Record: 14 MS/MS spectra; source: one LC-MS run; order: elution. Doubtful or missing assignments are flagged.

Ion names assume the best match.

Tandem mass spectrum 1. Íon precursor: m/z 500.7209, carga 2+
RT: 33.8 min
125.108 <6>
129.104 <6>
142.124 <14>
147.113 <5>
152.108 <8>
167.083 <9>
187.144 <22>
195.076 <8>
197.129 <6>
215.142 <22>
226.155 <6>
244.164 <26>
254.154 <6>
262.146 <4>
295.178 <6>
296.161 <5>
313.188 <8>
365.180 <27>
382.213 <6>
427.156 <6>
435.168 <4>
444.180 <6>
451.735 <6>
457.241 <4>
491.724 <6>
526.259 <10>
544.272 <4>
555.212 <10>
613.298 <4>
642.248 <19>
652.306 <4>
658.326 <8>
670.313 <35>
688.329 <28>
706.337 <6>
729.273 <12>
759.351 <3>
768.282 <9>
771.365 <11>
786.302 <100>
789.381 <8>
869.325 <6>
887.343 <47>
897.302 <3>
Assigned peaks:
147.113  y1
187.144  a2
197.129  b2-H2O
215.142  b2
226.155  y2-H2O
244.164  y2
254.154  b3-H2O
313.188  y3-H3PO4
435.168  y9-H2O++
444.180  y9++
451.735  prec-H3PO4++
457.241  y5-H3PO4
491.724  prec-H2O++
544.272  y6-H3PO4
555.212  y5
642.248  y6
688.329  y8-H3PO4
729.273  y7
768.282  y8-H2O
786.302  y8
789.381  y9-H3PO4
869.325  y9-H2O
887.343  y9
Call: LTGSSGSS(+79.97)PK, probable
Elemental formula: C37H66N11O19P; Theoretical neutral mass: 999.4274 Da

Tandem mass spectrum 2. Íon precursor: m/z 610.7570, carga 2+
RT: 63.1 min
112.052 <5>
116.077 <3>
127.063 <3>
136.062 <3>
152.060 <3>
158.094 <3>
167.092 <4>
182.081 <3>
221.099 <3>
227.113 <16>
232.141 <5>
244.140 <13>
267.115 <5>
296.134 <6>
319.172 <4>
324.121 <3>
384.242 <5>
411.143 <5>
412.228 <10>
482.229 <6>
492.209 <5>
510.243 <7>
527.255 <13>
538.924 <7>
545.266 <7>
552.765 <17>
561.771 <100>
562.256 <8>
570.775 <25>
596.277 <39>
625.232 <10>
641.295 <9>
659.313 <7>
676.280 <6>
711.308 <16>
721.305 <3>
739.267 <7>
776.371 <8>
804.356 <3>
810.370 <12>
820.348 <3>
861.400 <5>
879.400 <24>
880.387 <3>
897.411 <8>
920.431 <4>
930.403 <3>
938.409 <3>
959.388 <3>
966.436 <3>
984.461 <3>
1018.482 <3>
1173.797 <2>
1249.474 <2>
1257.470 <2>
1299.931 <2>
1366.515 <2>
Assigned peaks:
158.094  y1-NH3
227.113  b2-NH3
244.140  b2
319.172  y3
411.143  b3
412.228  b4-H3PO4
482.229  y4
492.209  int VDNY
527.255  b5-H3PO4
561.771  prec-H3PO4++
596.277  y5
625.232  b5
641.295  b6-H3PO4
711.308  y6
739.267  b6
804.356  b7-H3PO4
810.370  y7
879.400  y8-H3PO4
Call: SRS(+79.97)VDNYGSR, confident
Elemental formula: C45H74N17O21P; Theoretical neutral mass: 1219.4983 Da

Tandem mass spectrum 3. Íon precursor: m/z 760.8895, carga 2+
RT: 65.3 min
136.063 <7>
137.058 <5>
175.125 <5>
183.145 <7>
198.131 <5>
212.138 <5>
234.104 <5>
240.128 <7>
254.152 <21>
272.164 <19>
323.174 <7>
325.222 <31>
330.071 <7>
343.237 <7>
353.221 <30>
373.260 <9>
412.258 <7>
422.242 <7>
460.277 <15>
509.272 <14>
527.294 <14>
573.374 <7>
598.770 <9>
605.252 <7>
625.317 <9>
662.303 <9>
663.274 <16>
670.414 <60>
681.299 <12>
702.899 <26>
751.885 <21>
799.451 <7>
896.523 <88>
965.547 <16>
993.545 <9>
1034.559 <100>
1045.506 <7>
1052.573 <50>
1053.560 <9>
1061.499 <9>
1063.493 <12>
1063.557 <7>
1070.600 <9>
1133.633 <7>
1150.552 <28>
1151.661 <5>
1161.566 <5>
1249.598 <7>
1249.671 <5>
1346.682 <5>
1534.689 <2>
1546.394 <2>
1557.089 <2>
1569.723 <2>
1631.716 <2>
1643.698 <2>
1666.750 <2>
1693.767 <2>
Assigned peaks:
254.152  b3-H2O
272.164  b3
353.221  b4-H2O
373.260  y3
527.294  b6-H3PO4
573.374  y5
625.317  y11++
670.414  y6
751.885  prec-H2O++
896.523  y8
965.547  y9-H3PO4
1045.506  y9-H2O
1052.573  y10-H3PO4
1061.499  b10
1150.552  y10
1151.661  y11-H3PO4
1249.598  y11
1346.682  b13
Call: LGTVSS(+79.97)PEPISVVR, confident
Elemental formula: C63H110N17O24P; Theoretical neutral mass: 1519.7647 Da; Organism: Arabidopsis thaliana

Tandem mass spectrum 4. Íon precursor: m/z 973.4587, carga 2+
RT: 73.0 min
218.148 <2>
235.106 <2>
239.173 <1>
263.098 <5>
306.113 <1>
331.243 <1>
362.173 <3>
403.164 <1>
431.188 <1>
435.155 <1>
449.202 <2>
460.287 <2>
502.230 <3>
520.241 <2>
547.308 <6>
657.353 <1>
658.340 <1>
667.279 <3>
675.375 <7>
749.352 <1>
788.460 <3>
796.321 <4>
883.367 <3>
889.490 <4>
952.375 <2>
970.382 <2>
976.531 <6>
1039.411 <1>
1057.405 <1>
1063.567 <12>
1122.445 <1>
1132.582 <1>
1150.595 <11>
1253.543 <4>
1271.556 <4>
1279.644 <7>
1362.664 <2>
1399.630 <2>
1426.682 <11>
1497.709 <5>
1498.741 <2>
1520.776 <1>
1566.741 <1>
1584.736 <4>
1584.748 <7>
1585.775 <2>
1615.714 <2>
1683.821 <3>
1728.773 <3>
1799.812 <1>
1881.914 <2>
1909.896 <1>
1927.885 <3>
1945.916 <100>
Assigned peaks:
218.148  y2
235.106  a2
263.098  b2
306.113  int SAM(+15.99)
362.173  b3
431.188  b4-H2O
435.155  int SAM(+15.99)E
449.202  b4
502.230  b5-H2O
520.241  b5
547.308  y5
657.353  y6-H2O
658.340  y6-NH3
667.279  b6
675.375  y6
749.352  y14++
788.460  y7
796.321  b7
883.367  b8
889.490  y8
952.375  b9-H2O
970.382  b9
976.531  y9
1039.411  b10-H2O
1057.405  b10
1063.567  y10
1132.582  y11-H2O
1150.595  y11
1253.543  b12-H2O
1271.556  b12
1279.644  y12
1399.630  b13
1426.682  y13
1497.709  y14
1566.741  y15-H2O
1584.736  y15
1683.821  y16
1728.773  b16
1799.812  b17
1945.916  prec
Call: DFVSAM(+15.99)ESSSTIQSEIAK, confident
Elemental formula: C81H132N20O33S; Theoretical neutral mass: 1944.8986 Da; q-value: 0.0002; Organism: Arabidopsis thaliana

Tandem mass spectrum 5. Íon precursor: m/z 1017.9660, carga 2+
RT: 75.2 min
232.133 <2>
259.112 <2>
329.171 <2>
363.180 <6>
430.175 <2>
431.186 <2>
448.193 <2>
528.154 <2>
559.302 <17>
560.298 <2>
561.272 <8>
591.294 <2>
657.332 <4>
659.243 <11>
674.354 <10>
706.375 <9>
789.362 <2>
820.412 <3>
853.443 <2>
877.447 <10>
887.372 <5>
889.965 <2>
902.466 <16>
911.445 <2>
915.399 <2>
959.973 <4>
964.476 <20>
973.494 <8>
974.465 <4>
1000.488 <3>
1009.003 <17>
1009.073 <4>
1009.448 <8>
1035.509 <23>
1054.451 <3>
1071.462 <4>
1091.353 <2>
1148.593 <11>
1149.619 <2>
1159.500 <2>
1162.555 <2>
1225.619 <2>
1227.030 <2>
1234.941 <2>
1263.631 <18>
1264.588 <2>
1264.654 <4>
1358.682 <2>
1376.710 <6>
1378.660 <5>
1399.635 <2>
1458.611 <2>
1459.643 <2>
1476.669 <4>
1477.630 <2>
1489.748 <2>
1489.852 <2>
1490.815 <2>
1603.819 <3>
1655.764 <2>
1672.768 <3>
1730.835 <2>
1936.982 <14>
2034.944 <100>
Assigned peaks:
363.180  y3
528.154  b4-H2O
559.302  y5
561.272  b5-H3PO4
659.243  b5
674.354  b6-H3PO4
706.375  y6
789.362  b7-H3PO4
820.412  y7
877.447  y8
887.372  b7
902.466  b8-H3PO4
964.476  y9
973.494  b9-H3PO4
1009.448  prec-NH3++
1035.509  y10
1054.451  b9-NH3
1071.462  b9
1148.593  y11
1263.631  y12
1358.682  y13-H2O
1376.710  y13
1378.660  b13-H3PO4
1458.611  b13-H2O
1476.669  b13
1603.819  y15
1655.764  b15-NH3
1672.768  b15
2034.944  prec
Call: S(+79.97)YTNLLDLASGNFPVMGR, likely / SYT(+79.97)NLLDLASGNFPVMGR, unlikely
The site of the modification is ambiguous.
Organism: Arabidopsis thaliana

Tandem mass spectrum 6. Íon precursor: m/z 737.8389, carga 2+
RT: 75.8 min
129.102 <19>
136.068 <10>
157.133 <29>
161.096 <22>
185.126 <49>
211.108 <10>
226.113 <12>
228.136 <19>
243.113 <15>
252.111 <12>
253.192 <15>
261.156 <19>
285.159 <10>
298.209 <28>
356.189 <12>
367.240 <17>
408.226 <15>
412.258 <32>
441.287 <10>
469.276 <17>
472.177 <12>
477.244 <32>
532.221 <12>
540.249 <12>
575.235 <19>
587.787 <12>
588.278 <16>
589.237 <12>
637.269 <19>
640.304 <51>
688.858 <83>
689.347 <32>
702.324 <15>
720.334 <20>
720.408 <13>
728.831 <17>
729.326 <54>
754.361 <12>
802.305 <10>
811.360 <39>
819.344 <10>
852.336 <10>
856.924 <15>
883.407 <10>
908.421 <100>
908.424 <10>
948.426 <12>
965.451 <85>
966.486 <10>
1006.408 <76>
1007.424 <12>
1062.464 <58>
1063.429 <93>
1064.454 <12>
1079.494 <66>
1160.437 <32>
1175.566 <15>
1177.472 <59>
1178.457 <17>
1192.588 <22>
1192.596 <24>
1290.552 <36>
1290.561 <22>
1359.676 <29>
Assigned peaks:
129.102  y1-H2O
157.133  a2
185.126  b2
228.136  int LN
261.156  y2
285.159  int LNG
298.209  b3
408.226  y3
412.258  b4
469.276  b5
477.244  y4-H3PO4
532.221  y9++
540.249  y10-H3PO4++
589.237  y10++
637.269  y11-NH3++
640.304  y5-H3PO4
688.858  prec-H3PO4++
702.324  y12++
728.831  prec-H2O++
729.326  prec-NH3++
754.361  y6-H3PO4
811.360  y7-H3PO4
852.336  y6
908.424  y8-H3PO4
965.451  y9-H3PO4
1006.408  y8
1063.429  y9
1079.494  y10-H3PO4
1160.437  y10-NH3
1177.472  y10
1192.588  y11-H3PO4
1290.552  y11
Call: ALLNGPGNYS(+79.97)FNK, confident
Elemental formula: C63H96N17O22P; Theoretical neutral mass: 1473.6653 Da

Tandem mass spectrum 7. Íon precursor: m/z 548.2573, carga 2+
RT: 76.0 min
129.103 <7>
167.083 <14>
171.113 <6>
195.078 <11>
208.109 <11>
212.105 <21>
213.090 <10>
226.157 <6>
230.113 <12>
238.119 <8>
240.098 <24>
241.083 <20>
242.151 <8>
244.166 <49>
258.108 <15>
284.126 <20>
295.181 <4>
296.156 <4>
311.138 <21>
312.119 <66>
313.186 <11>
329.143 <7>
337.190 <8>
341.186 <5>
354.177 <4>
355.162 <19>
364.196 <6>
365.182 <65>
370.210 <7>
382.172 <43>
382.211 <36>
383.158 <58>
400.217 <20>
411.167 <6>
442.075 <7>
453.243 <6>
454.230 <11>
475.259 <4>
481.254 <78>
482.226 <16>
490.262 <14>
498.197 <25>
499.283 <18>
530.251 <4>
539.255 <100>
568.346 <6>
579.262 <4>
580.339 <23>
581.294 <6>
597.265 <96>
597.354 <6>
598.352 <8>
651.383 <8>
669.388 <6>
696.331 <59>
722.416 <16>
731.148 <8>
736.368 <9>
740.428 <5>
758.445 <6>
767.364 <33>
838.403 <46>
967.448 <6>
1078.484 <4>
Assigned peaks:
129.103  y1-H2O
171.113  int AV
230.113  a2
240.098  b2-H2O
241.083  b2-NH3
242.151  int AAV
244.166  y2
258.108  b2
311.138  b3-H2O
312.119  b3-NH3
313.186  y3-H3PO4
329.143  b3
382.172  b4-H2O
383.158  b4-NH3
400.217  y4-H3PO4
411.167  y3
482.226  b5-NH3
498.197  y4
499.283  y5-H3PO4
539.255  prec-H2O++
579.262  y5-H2O
581.294  b6-NH3
597.265  y5
598.352  y6-H3PO4
669.388  y7-H3PO4
696.331  y6
740.428  y8-H3PO4
767.364  y7
838.403  y8
967.448  y9
Call: QEAAVVSS(+79.97)PK, confident
Elemental formula: C43H75N12O19P; Theoretical neutral mass: 1094.5009 Da; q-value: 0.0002

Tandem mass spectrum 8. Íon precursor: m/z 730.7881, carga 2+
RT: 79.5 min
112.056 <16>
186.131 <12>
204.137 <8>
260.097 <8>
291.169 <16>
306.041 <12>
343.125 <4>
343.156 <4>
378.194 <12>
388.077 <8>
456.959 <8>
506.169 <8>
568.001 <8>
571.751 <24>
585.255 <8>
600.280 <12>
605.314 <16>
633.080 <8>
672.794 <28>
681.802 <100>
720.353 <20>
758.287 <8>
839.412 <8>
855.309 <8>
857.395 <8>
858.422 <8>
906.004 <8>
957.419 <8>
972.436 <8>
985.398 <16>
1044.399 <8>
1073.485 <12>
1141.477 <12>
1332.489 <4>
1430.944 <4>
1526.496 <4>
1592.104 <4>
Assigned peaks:
204.137  y2
291.169  y3
378.194  y4
571.751  y11-H3PO4++
605.314  y6
681.802  prec-H3PO4++
720.353  y7
758.287  b7-H3PO4
839.412  y8-H2O
857.395  y8
972.436  y9
985.398  b9-H3PO4
1073.485  y10
Call: YGS(+79.97)TDHDNLSSGK, probable / YGST(+79.97)DHDNLSSGK, unlikely
The site of the modification is ambiguous.
Elemental formula: C56H86N17O27P; Theoretical neutral mass: 1459.5617 Da

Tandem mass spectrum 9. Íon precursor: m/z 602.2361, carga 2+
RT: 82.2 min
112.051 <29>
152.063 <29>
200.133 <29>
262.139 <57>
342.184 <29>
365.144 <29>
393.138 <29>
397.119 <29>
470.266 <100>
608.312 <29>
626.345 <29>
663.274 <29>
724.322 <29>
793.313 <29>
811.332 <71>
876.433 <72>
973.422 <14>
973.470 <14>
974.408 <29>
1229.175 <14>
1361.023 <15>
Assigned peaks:
365.144  a3
393.138  b3
470.266  y4
793.313  y7-H2O
811.332  y7
876.433  y8-H3PO4
974.408  y8
Call: NDYSSS(+79.97)PPTR, likely / NDYSS(+79.97)SPPTR, unlikely / NDYS(+79.97)SSPPTR, unlikely
The site of the modification is ambiguous.

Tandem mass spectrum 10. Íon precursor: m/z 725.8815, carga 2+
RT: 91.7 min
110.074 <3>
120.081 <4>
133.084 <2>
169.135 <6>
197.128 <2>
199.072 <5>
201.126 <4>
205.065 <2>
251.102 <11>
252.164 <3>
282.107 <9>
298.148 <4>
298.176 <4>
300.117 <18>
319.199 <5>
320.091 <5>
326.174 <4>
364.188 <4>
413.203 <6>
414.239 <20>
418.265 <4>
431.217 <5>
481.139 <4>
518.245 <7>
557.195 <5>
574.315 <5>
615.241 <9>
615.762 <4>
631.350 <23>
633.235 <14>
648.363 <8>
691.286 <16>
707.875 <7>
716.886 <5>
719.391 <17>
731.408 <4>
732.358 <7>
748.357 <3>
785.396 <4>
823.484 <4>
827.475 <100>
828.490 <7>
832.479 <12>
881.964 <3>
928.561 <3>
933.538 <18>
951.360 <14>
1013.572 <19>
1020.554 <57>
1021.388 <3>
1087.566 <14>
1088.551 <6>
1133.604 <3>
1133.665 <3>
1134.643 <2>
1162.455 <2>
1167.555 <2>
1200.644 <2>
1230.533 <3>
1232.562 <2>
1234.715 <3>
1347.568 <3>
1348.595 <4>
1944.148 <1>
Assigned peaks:
199.072  b2-H2O
201.126  y2-NH3
300.117  b3-H2O
319.199  y3
413.203  b4-H2O
418.265  y4
431.217  b4
518.245  b5
648.363  y6
716.886  prec-H2O++
719.391  y7
785.396  b8-H2O
832.479  y8
933.538  y9
1020.554  y10
Call: DTTISTLATEVTAK, confident
Elemental formula: C61H107N15O25; Theoretical neutral mass: 1449.7563 Da; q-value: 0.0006

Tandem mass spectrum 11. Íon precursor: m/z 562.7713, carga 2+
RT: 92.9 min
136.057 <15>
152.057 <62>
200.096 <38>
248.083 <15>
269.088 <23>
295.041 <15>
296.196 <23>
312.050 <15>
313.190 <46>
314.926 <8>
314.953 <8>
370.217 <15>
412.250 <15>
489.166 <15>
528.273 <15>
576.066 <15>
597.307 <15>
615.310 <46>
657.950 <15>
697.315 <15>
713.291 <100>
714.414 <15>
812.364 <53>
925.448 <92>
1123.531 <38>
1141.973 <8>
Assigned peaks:
313.190  b3
370.217  y4-H3PO4
528.273  y6-H3PO4
615.310  y7-H3PO4
713.291  y7
812.364  y8
925.448  y9
Call: AQLVSTGGS(+79.97)PK, likely / AQLVST(+79.97)GGSPK, unlikely
The site of the modification is ambiguous.

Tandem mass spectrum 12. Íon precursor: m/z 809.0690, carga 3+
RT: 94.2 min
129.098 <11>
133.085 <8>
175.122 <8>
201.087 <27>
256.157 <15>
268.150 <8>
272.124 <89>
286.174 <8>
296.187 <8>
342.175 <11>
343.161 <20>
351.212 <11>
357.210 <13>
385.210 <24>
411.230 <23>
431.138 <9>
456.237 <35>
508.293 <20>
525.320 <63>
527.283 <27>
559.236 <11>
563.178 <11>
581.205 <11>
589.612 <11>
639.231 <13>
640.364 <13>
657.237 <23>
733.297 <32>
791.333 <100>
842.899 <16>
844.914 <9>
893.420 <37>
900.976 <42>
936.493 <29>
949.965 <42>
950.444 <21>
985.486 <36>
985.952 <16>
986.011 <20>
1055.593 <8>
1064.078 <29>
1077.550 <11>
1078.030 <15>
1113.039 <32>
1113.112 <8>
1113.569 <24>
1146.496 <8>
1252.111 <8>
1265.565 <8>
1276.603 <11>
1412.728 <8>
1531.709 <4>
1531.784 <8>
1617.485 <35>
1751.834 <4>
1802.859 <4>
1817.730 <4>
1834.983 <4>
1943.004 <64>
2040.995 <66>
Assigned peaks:
175.122  y1
201.087  b2
272.124  b3
351.212  int PPR
385.210  b4
456.237  b5
508.293  y4-NH3
525.320  y4
527.283  b6
640.364  b7
842.899  y15++
893.420  y16++
900.976  y17-H3PO4++
936.493  y18-H3PO4++
949.965  y17++
985.486  y18++
1064.078  y21-H3PO4++
1077.550  y20++
1113.039  y21++
1802.859  b19-H3PO4
1943.004  y19-H3PO4
2040.995  y19
Call: AEALAALTSAFNSSPSSKS(+79.97)PPRR, unlikely / AEALAALTSAFNSS(+79.97)PSSKSPPRR, unlikely / AEALAALTSAFNSSPSS(+79.97)KSPPRR, unlikely / AEALAALTS(+79.97)AFNSSPSSKSPPRR, unlikely
The site of the modification is ambiguous.

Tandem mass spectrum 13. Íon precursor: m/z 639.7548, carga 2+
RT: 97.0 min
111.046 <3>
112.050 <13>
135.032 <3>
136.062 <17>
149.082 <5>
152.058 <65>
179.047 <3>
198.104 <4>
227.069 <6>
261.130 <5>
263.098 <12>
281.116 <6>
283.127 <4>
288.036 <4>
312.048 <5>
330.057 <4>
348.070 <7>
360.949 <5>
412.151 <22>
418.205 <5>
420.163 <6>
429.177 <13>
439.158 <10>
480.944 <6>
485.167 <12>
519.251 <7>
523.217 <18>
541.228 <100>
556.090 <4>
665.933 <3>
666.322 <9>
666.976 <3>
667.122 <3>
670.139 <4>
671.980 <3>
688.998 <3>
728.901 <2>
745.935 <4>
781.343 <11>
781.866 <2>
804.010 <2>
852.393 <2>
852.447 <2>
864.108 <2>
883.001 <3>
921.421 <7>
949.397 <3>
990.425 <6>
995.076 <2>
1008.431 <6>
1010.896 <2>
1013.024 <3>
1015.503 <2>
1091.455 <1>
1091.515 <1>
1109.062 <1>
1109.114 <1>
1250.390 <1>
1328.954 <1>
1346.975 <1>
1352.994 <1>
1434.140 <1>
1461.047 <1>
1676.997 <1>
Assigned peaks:
418.205  y3
519.251  y4
666.322  y5
781.343  y6
852.393  y7
921.421  y8-H3PO4
1008.431  y9-H3PO4
Call: ATSS(+79.97)ADFTENR, likely / ATS(+79.97)SADFTENR, unlikely
The site of the modification is ambiguous.

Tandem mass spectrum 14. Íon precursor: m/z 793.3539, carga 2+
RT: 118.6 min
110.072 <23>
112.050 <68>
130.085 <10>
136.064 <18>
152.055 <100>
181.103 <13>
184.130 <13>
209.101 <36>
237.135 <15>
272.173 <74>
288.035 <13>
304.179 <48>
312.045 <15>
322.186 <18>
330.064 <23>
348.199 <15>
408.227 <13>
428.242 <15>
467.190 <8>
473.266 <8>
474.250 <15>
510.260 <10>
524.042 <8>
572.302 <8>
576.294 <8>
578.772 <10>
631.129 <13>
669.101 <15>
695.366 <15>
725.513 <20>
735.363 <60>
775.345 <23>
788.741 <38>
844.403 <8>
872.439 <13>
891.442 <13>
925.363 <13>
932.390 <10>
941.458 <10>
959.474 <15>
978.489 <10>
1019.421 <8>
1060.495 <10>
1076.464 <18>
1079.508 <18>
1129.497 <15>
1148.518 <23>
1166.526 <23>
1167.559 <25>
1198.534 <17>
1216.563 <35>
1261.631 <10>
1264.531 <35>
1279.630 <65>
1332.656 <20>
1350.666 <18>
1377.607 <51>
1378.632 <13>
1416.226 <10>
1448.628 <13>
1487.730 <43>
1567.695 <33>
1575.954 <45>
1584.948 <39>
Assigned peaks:
110.072  immonium H
209.101  b2
272.173  y2
304.179  b3-H2O
322.186  b3
510.260  b5
872.439  b9
932.390  y8
941.458  b10-H2O
959.474  b10
1019.421  y9
1060.495  b11
1079.508  y11-H3PO4
1166.526  y12-H3PO4
1216.563  b13-H3PO4
1264.531  y12
1279.630  y13-H3PO4
1350.666  y14-H3PO4
1377.607  y13
1448.628  y14
Call: HALSTGSFASTSS(+79.97)PR, probable
Elemental formula: C63H101N20O26P; Theoretical neutral mass: 1584.6934 Da

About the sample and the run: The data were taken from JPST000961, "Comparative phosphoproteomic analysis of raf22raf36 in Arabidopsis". The sample was sourced from Arabidopsis thaliana. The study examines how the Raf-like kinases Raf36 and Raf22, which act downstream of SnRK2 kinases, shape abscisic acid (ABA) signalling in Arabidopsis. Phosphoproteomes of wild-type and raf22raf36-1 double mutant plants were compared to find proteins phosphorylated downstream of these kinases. The proteins underwent trypsin digestion. The mass spectrometer was TripleTOF 5600.